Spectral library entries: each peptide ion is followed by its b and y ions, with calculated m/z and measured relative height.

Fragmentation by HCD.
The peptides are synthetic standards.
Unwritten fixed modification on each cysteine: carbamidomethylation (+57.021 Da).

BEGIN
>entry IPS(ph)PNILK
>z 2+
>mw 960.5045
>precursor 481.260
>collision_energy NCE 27
147.113 ; intensité 7 "y1"
211.144 ; intensité 4 "b2"
260.197 ; intensité 3 "y2"
378.142 ; intensité 2 "b3"
424.717 ; intensité 100 "y7^2"
584.377 ; intensité 8 "y5"
589.238 ; intensité 3 "b5"
702.322 ; intensité 5 "b6"
751.375 ; intensité 3 "y6"
815.406 ; intensité 1 "b7"
848.428 ; intensité 10 "y7"
END

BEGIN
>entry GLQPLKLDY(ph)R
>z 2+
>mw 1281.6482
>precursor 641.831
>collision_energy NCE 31
171.113 ; intensité 17 "b2"
175.119 ; intensité 2 "y1"
299.171 ; intensité 14 "b3"
387.681 ; intensité 5 "y5^2"
396.224 ; intensité 3 "b4"
418.149 ; intensité 60 "y2"
444.223 ; intensité 3 "y6^2"
492.749 ; intensité 54 "y7^2"
509.308 ; intensité 2 "b5"
533.176 ; intensité 7 "y3"
556.779 ; intensité 2 "y8^2"
613.321 ; intensité 1 "y9^2"
646.260 ; intensité 20 "y4"
750.487 ; intensité 2 "b7"
774.355 ; intensité 17 "y5"
865.514 ; intensité 19 "b8"
887.439 ; intensité 8 "y6"
984.491 ; intensité 100 "y7"
END

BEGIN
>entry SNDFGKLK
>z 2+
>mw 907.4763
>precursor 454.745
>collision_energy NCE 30
147.113 ; intensité 51 "y1"
202.082 ; intensité 70 "b2"
260.197 ; intensité 35 "y2"
296.694 ; intensité 7 "y5^2"
317.109 ; intensité 42 "b3"
354.208 ; intensité 6 "y6^2"
388.292 ; intensité 7 "y3"
411.229 ; intensité 20 "y7^2"
445.313 ; intensité 71 "y4"
464.178 ; intensité 2 "b4"
521.199 ; intensité 3 "b5"
592.382 ; intensité 70 "y5"
707.409 ; intensité 100 "y6"
821.452 ; intensité 10 "y7"
END

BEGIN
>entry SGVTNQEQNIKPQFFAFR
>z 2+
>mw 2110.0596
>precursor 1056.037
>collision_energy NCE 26
175.119 ; intensité 6 "y1"
322.187 ; intensité 3 "y2"
345.177 ; intensité 2 "b4"
393.224 ; intensité 7 "y3"
459.220 ; intensité 1 "b5"
540.293 ; intensité 6 "y4"
587.278 ; intensité 5 "b6"
687.361 ; intensité 5 "y5"
716.321 ; intensité 6 "b7"
762.902 ; intensité 1 "y12^2"
815.420 ; intensité 3 "y6"
826.931 ; intensité 5 "y13^2"
844.380 ; intensité 4 "b8"
883.952 ; intensité 12 "y14^2"
912.473 ; intensité 100 "y7"
934.476 ; intensité 17 "y15^2"
958.422 ; intensité 8 "b9"
984.010 ; intensité 5 "y16^2"
1040.568 ; intensité 37 "y8"
1071.506 ; intensité 36 "b10"
1153.652 ; intensité 7 "y9"
1199.601 ; intensité 13 "b11"
1267.695 ; intensité 9 "y10"
1395.753 ; intensité 8 "y11"
1524.796 ; intensité 5 "y12"
END

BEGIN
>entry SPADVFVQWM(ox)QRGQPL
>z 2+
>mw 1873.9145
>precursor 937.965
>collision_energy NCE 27
185.092 ; intensité 9 "b2"
229.155 ; intensité 100 "y2"
256.129 ; intensité 9 "b3"
371.156 ; intensité 32 "b4"
470.225 ; intensité 45 "b5"
570.336 ; intensité 14 "y5"
617.293 ; intensité 36 "b6"
698.394 ; intensité 9 "y6"
716.361 ; intensité 27 "b7"
731.351 ; intensité 5 "b12^2"
759.862 ; intensité 9 "b13^2"
810.404 ; intensité 9 "y13^2"
823.891 ; intensité 55 "b14^2"
844.420 ; intensité 18 "b8"
845.430 ; intensité 27 "y7"
1030.499 ; intensité 9 "b9"
1031.509 ; intensité 36 "y8"
1159.568 ; intensité 41 "y9"
1177.535 ; intensité 9 "b10"
1258.636 ; intensité 32 "y10"
1405.704 ; intensité 27 "y11"
1646.774 ; intensité 23 "b14"
END

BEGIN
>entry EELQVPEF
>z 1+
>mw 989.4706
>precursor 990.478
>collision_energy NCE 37
166.086 ; intensité 4 "y1"
259.092 ; intensité 100 "b2"
295.129 ; intensité 7 "y2"
372.177 ; intensité 27 "b3"
392.182 ; intensité 37 "y3"
491.250 ; intensité 4 "y4"
500.235 ; intensité 8 "b4"
599.304 ; intensité 2 "b5"
END

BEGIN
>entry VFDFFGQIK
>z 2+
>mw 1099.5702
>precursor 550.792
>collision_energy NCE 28
147.113 ; intensité 2 "y1"
247.144 ; intensité 22 "b2"
260.197 ; intensité 2 "y2"
362.171 ; intensité 14 "b3"
445.277 ; intensité 12 "y4"
501.258 ; intensité 4 "y8^2"
509.239 ; intensité 2 "b4"
592.345 ; intensité 18 "y5"
739.414 ; intensité 24 "y6"
854.441 ; intensité 100 "y7"
1001.509 ; intensité 28 "y8"
END

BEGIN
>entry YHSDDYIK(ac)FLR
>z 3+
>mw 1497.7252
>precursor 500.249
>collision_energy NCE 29
175.119 ; intensité 16 "y1"
218.139 ; intensité 3 "y3^2"
288.203 ; intensité 11 "y2"
301.130 ; intensité 13 "b2"
303.192 ; intensité 14 "y4^2"
359.734 ; intensité 5 "y5^2"
388.162 ; intensité 1 "b3"
435.271 ; intensité 53 "y3"
503.188 ; intensité 1 "b4"
605.377 ; intensité 100 "y4"
618.215 ; intensité 23 "b5"
718.461 ; intensité 12 "y5"
781.279 ; intensité 54 "b6"
894.363 ; intensité 13 "b7"
1064.468 ; intensité 1 "b8"
END

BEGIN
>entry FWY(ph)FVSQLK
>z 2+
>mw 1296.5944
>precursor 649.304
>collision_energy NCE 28
147.113 ; intensité 7 "y1"
260.197 ; intensité 7 "y2"
334.155 ; intensité 27 "b2"
388.255 ; intensité 4 "y3"
475.287 ; intensité 22 "y4"
574.356 ; intensité 11 "y5"
575.770 ; intensité 38 "y8^2"
577.185 ; intensité 18 "b3"
721.424 ; intensité 32 "y6"
724.253 ; intensité 7 "b4"
823.321 ; intensité 4 "b5"
964.454 ; intensité 100 "y7"
1150.533 ; intensité 13 "y8"
END

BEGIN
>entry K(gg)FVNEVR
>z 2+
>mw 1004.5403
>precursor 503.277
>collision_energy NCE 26
175.119 ; intensité 16 "y1"
274.187 ; intensité 30 "y2"
390.214 ; intensité 20 "b2"
403.230 ; intensité 8 "y3"
489.282 ; intensité 19 "b3"
517.273 ; intensité 47 "y4"
603.325 ; intensité 2 "b4"
616.341 ; intensité 100 "y5"
732.367 ; intensité 11 "b5"
763.410 ; intensité 45 "y6"
831.436 ; intensité 5 "b6"
END

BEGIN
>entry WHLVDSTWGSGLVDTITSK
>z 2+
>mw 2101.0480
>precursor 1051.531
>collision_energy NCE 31
147.113 ; intensité 7 "y1"
234.145 ; intensité 12 "y2"
324.146 ; intensité 100 "b2"
335.193 ; intensité 20 "y3"
437.230 ; intensité 62 "b3"
448.277 ; intensité 7 "y4"
536.298 ; intensité 11 "b4"
549.324 ; intensité 20 "y5"
651.325 ; intensité 11 "b5"
664.351 ; intensité 16 "y6"
763.420 ; intensité 8 "y7"
839.405 ; intensité 6 "b7"
933.525 ; intensité 8 "y9"
958.492 ; intensité 11 "y18^2"
1020.557 ; intensité 3 "y10"
1025.484 ; intensité 3 "b8"
1077.579 ; intensité 20 "y11"
1082.505 ; intensité 3 "b9"
1226.559 ; intensité 2 "b11"
1263.658 ; intensité 12 "y12"
1339.643 ; intensité 9 "b12"
1364.706 ; intensité 6 "y13"
1451.738 ; intensité 10 "y14"
1553.738 ; intensité 2 "b14"
1566.765 ; intensité 10 "y15"
1665.833 ; intensité 12 "y16"
1778.917 ; intensité 11 "y17"
END

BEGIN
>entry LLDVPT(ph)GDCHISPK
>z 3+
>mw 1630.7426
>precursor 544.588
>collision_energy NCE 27
147.113 ; intensité 6 "y1"
227.175 ; intensité 31 "b2"
244.166 ; intensité 13 "y2"
331.198 ; intensité 14 "y3"
342.202 ; intensité 27 "b3"
371.189 ; intensité 3 "y6^2"
441.271 ; intensité 3 "b4"
457.213 ; intensité 3 "y8^2"
596.247 ; intensité 100 "y10^2"
645.781 ; intensité 17 "y11^2"
703.294 ; intensité 27 "y12^2"
741.371 ; intensité 5 "y6"
759.837 ; intensité 11 "y13^2"
913.420 ; intensité 9 "y8"
1191.486 ; intensité 7 "y10"
END